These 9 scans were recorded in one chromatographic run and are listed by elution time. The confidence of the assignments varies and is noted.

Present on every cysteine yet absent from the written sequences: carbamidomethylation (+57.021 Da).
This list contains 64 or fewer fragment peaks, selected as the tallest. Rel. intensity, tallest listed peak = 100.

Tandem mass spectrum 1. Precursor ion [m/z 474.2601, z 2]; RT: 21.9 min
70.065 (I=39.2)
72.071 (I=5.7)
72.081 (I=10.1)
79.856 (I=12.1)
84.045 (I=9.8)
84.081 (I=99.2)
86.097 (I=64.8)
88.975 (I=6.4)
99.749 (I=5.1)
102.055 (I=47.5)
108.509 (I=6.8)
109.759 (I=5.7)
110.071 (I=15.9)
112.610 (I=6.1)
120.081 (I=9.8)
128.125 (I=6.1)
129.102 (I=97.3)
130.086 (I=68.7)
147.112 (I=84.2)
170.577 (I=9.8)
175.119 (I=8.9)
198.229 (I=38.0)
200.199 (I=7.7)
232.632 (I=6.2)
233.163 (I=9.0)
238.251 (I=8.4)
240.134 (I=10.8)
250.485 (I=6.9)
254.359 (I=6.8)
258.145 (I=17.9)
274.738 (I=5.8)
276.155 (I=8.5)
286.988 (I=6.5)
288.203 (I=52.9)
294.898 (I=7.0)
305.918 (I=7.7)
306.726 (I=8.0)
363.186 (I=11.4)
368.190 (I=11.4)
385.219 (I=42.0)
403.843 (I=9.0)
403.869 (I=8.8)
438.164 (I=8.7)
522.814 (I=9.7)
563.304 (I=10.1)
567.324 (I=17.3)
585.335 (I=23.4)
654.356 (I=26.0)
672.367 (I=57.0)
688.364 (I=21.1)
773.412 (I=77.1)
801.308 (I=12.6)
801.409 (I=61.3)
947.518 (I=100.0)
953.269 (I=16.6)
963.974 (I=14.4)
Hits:
1) RIDISSEK (very high)
Annotation: 84.05 (immonium E-H2O), 84.08 (immonium K-NH3), 86.10 (immonium L/I), 102.06 (immonium E), 129.10 (y1-H2O), 130.09 (y1-NH3), 147.11 (y1), 258.15 (y2-H2O), 276.16 (y2), 363.19 (y3), 368.19 (b3-NH3), 385.22 (b3), 563.30 (y5), 567.32 (b5-H2O), 585.34 (b5), 654.36 (b6-H2O), 672.37 (b6), 773.41 (a7), 801.41 (b7), 947.52 (parent)

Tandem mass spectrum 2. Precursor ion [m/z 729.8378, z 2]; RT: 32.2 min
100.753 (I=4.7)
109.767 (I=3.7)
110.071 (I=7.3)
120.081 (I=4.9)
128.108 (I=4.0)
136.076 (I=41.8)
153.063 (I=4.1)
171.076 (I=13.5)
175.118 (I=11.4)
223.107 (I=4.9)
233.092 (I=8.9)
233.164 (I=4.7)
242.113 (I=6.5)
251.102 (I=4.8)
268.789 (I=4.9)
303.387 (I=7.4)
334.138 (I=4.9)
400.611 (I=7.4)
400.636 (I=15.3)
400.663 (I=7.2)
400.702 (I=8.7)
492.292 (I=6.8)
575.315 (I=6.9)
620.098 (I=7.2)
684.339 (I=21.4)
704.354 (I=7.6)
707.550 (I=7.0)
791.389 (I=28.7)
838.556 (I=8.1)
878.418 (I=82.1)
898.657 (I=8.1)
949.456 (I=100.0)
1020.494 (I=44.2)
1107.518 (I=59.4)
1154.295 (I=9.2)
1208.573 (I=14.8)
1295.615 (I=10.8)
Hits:
1) YSTSAASSEAELSR (very high)
Annotation: 136.08 (immonium Y), 175.12 (y1), 223.11 (a2), 233.09 (b2-H2O), 251.10 (b2), 334.14 (b3-H2O), 575.32 (y5), 704.35 (y6), 791.39 (y7), 878.42 (y8), 949.46 (y9), 1020.49 (y10), 1107.52 (y11), 1208.57 (y12), 1295.62 (y13)

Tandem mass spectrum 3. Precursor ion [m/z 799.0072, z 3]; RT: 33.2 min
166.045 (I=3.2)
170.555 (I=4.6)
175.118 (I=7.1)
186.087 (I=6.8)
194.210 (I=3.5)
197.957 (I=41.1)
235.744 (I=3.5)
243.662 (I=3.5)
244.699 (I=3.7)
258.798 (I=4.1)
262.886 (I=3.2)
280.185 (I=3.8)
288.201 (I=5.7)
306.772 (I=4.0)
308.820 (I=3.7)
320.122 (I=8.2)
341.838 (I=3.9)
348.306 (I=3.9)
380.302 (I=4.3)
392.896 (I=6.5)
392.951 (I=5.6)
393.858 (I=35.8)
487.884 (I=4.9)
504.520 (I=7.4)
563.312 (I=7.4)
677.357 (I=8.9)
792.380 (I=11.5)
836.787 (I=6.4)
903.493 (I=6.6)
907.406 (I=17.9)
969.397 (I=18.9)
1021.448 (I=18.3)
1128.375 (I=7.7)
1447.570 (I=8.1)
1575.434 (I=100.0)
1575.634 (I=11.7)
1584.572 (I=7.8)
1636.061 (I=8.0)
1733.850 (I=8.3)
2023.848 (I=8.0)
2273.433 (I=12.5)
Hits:
1) SSYMKDEQYGNANDDNSSTLR (high)
Annotation: 175.12 (y1), 288.20 (y2), 320.12 (b3-H2O), 563.31 (y5), 677.36 (y6), 792.38 (y7), 907.41 (y8), 969.40 (b8), 1021.45 (y9)

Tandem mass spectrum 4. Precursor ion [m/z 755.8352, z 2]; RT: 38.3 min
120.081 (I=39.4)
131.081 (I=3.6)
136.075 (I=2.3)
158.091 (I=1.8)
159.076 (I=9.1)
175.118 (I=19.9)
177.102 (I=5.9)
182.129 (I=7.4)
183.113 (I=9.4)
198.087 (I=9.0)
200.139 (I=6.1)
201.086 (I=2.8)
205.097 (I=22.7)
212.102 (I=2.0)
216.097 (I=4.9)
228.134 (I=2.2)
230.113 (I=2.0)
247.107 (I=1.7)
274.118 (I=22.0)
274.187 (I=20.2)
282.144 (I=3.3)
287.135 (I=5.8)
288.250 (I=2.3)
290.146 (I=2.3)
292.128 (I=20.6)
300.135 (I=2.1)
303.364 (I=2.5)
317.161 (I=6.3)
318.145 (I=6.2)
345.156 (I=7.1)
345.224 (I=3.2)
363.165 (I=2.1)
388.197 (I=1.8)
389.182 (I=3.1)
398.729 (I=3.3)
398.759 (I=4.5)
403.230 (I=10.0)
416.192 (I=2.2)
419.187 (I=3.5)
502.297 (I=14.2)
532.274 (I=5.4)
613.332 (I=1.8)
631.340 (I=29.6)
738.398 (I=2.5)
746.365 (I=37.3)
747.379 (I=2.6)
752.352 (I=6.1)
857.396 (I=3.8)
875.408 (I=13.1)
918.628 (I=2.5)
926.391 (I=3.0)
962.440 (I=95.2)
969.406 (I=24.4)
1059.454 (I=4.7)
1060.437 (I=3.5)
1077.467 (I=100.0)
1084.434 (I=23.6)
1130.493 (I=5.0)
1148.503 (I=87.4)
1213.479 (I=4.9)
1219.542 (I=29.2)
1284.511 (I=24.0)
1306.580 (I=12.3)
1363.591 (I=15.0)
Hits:
1) FGSAADSEDEVEVR (very high)
Annotation: 120.08 (immonium F), 131.08 (internal SA-CO), 158.09 (y1-NH3), 159.08 (internal SA), 175.12 (y1), 177.10 (a2), 198.09 (internal GSA-H2O), 205.10 (b2), 212.10 (internal SAA-H2O), 216.10 (internal GSA), 230.11 (internal SAA), 274.12 (b3-H2O), 274.19 (y2), 287.14 (internal GSAA), 292.13 (b3), 345.16 (b4-H2O), 363.17 (b4), 403.23 (y3), 416.19 (b5-H2O), 502.30 (y4), 613.33 (y5-H2O), 631.34 (y5), 746.37 (y6), 857.40 (y7-H2O), 875.41 (y7), 962.44 (y8), 1059.45 (y9-H2O), 1060.44 (y9-NH3), 1077.47 (y9), 1130.49 (y10-H2O), 1148.50 (y10), 1219.54 (y11), 1306.58 (y12), 1363.59 (y13)

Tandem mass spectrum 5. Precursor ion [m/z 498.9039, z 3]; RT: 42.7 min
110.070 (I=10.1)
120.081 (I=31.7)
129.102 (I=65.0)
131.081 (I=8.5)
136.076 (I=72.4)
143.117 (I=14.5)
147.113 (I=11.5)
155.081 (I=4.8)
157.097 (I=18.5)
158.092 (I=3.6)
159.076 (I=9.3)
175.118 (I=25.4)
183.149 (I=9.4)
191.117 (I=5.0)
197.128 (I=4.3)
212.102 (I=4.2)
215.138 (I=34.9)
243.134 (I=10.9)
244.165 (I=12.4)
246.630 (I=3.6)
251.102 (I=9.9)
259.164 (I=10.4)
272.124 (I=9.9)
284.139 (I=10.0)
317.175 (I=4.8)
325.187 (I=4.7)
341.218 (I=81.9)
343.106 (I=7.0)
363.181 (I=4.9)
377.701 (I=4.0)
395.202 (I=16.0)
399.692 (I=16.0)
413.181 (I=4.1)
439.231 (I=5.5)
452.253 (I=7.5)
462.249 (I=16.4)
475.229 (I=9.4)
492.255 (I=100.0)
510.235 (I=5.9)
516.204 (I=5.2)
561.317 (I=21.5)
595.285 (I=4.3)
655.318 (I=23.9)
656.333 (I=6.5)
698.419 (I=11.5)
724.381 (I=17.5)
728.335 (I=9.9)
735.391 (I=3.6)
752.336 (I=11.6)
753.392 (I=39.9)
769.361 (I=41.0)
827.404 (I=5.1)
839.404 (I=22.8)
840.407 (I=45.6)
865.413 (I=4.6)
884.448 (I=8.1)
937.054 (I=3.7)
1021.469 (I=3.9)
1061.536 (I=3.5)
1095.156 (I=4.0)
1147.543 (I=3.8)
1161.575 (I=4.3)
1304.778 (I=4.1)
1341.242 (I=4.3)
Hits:
1) ASAGGDGPLNYPGYR (very high)
Annotation: 131.08 (a2), 136.08 (immonium Y), 158.09 (y1-NH3), 159.08 (b2), 175.12 (y1), 212.10 (b3-H2O), 246.63 (y4^2), 325.19 (internal PLN), 395.20 (y3), 475.23 (y4-NH3), 492.26 (y4), 516.20 (b7), 655.32 (y5), 752.34 (y6-NH3), 769.36 (y6), 865.41 (y7-NH3)
Probably co-isolated: GVDYVVGMR, charge 2, m/z 498.25; its peaks: 157.10 (b2), 272.12 (b3), 363.18 (y3), 462.25 (y4), 561.32 (y5), 724.38 (y6), 839.40 (y7)

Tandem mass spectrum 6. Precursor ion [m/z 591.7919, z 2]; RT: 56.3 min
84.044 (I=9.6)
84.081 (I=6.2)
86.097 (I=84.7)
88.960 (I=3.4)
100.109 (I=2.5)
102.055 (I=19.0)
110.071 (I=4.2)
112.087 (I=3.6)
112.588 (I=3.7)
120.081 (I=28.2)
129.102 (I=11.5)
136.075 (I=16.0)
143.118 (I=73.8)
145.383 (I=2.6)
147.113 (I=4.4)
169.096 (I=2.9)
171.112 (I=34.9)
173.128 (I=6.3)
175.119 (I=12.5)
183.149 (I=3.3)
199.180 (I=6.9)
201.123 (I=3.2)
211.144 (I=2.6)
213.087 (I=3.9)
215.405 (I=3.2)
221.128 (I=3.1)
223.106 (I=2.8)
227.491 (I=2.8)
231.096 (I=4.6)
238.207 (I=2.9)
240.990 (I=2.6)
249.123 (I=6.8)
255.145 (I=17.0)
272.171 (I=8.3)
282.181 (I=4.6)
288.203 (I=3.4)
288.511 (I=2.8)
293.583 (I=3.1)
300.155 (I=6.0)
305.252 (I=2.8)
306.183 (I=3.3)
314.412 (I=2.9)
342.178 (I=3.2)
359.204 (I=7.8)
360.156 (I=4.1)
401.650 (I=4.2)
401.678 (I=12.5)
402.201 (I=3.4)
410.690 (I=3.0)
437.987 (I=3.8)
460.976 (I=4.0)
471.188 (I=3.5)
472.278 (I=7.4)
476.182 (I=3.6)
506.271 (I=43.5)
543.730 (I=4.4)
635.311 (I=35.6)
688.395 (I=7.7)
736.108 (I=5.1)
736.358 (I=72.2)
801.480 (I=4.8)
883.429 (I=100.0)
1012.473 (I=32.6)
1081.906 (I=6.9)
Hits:
1) GLEFTEFSPR (very high)
Annotation: 84.04 (immonium E-H2O), 86.10 (immonium L/I), 102.06 (immonium E), 112.09 (immonium R-NH3), 120.08 (immonium F), 143.12 (a2), 171.11 (b2), 175.12 (y1), 213.09 (internal TE-H2O), 221.13 (internal FT-CO), 231.10 (internal TE), 249.12 (internal FT), 255.15 (y2-NH3), 272.17 (y2), 300.16 (b3), 342.18 (y3-NH3), 359.20 (y3), 506.27 (y4), 635.31 (y5), 736.36 (y6), 883.43 (y7), 1012.47 (y8)

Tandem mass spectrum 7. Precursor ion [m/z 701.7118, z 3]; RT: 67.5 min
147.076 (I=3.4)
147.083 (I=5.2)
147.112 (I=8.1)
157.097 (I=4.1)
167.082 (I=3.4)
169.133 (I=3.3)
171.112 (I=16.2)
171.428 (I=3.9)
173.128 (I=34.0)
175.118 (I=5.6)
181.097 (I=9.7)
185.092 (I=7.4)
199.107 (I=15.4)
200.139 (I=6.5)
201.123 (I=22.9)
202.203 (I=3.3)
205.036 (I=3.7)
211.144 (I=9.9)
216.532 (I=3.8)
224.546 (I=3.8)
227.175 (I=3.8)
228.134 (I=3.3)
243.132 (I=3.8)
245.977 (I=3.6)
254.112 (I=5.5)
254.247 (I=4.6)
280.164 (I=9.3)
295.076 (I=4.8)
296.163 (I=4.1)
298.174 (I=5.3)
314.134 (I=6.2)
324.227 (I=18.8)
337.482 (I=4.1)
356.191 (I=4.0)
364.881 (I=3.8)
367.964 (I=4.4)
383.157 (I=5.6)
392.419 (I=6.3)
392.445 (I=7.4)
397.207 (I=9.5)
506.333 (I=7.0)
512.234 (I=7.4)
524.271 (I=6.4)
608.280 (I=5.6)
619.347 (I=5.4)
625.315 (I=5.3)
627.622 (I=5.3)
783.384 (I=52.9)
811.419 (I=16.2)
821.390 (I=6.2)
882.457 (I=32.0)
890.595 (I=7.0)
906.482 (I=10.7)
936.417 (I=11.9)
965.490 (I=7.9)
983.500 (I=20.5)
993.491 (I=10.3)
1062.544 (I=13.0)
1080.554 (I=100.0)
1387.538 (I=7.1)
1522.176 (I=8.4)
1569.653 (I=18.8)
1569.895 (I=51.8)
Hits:
1) TVSPSEPLLVPTVGTLDSYK (very high)
Annotation: 147.08 (y2-NH3^2), 147.11 (y1), 157.10 (internal VG), 167.08 (internal SP-H2O), 173.13 (a2), 185.09 (internal SP), 199.11 (y3^2), 201.12 (b2), 211.14 (internal PL), 227.18 (internal LL), 280.16 (internal VPT-H2O), 298.17 (internal VPT), 314.13 (internal PSE), 324.23 (internal PLL), 397.21 (y3), 512.23 (y4), 524.27 (internal PSEPL), 625.32 (y5), 783.38 (y7), 811.42 (b8), 882.46 (y8), 906.48 (b9-H2O), 965.49 (y9-H2O), 983.50 (y9), 1062.54 (y10-H2O), 1080.55 (y10)

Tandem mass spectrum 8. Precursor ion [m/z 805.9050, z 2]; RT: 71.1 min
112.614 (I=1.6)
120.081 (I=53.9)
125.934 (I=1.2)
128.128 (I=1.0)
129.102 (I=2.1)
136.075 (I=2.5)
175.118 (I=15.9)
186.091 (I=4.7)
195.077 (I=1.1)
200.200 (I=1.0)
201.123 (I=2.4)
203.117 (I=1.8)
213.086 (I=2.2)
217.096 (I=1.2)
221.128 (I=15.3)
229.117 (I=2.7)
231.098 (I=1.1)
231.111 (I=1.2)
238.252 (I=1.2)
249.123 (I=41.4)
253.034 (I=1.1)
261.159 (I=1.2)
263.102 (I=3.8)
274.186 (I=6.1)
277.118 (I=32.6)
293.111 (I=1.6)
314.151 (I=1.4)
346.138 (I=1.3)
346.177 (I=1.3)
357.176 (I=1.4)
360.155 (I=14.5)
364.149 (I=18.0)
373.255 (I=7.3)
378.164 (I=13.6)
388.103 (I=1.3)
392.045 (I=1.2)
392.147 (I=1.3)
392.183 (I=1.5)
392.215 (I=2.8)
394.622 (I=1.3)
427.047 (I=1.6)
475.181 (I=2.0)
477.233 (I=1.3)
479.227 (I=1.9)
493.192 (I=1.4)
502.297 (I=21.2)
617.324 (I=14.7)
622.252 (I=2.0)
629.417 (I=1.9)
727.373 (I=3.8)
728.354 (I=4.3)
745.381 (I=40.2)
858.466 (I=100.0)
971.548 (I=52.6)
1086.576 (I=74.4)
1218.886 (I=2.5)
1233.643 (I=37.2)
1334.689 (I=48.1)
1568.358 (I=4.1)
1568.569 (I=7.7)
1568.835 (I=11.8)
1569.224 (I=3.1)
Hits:
1) FETFDILQDEVVR (very high)
Annotation: 120.08 (immonium F), 175.12 (y1), 201.12 (internal DI-CO), 213.09 (internal ET-H2O), 229.12 (internal DI), 231.10 (internal ET), 249.12 (a2), 263.10 (internal FD), 274.19 (y2), 277.12 (b2), 346.14 (internal TFD-H2O), 357.18 (internal LQD), 360.16 (b3-H2O), 364.15 (internal TFD), 373.26 (y3), 378.16 (b3), 477.23 (internal TFDI), 493.19 (internal ETFD), 502.30 (y4), 617.32 (y5), 622.25 (b5-H2O), 727.37 (y6-H2O), 728.35 (y6-NH3), 745.38 (y6), 858.47 (y7), 971.55 (y8), 1086.58 (y9), 1233.64 (y10), 1334.69 (y11)

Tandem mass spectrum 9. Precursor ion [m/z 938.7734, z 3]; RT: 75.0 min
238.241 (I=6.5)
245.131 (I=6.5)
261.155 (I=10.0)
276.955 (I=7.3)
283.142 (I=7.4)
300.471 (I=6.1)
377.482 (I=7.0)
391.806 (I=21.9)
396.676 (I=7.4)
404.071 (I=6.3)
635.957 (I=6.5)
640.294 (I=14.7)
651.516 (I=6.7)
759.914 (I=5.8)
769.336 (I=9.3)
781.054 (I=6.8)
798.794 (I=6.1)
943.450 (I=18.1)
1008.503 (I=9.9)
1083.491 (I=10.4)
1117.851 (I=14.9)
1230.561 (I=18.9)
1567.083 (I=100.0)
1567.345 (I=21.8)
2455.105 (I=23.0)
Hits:
1) FTTPNGETIPTVYYFNSIESYENK (low)
Annotation: 261.16 (y2), 640.29 (y5), 769.34 (y6), 943.45 (b9-H2O), 1083.49 (y9), 1230.56 (y10)

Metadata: The sample derives from Schistosoma mansoni. Conditions of this sample: material: esophageal fragment of adult worm; time: adult, 45 days after mouse infection. Protein cleavage by trypsin. Spectrometer: Q Exactive HF.